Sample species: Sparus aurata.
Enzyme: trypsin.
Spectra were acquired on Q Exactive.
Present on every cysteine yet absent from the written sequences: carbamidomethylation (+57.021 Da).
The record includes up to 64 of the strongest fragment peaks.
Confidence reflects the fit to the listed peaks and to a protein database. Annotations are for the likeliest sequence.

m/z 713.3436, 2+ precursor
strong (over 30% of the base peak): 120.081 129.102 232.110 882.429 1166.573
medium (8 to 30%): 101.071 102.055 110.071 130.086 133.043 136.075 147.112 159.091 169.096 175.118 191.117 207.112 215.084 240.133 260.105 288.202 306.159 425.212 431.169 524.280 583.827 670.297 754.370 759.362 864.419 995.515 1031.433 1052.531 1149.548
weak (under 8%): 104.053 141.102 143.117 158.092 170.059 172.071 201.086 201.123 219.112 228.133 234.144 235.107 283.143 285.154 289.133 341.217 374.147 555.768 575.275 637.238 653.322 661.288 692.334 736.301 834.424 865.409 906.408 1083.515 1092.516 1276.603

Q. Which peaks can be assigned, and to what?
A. 175.118 y1, 425.212 y3, 524.280 y4, 653.322 y5, 754.370 y6, 882.429 y7, 995.515 y8, 1052.531 y9, 1166.573 y10, 260.105 b2, 374.147 b3, 431.169 b4, 158.092 y1-NH3, 864.419 y7-H2O, 865.409 y7-NH3, 1149.548 y10-NH3, 575.275 y10-NH3++, 133.043 a1, 232.110 a2, 172.071 int(NG), 285.154 int(NGL), 101.071 imm(Q), 102.055 imm(E), 136.075 imm(Y)

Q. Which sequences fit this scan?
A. CVNGLQTEVSYR, probability 0.99

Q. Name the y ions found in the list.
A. y1, y3, y4, y5, y6, y7, y8, y9 and y10.

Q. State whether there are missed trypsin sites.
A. It has none.

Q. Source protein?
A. Complement component 5 (c5, A0A671TKG8), residues 570 to 581.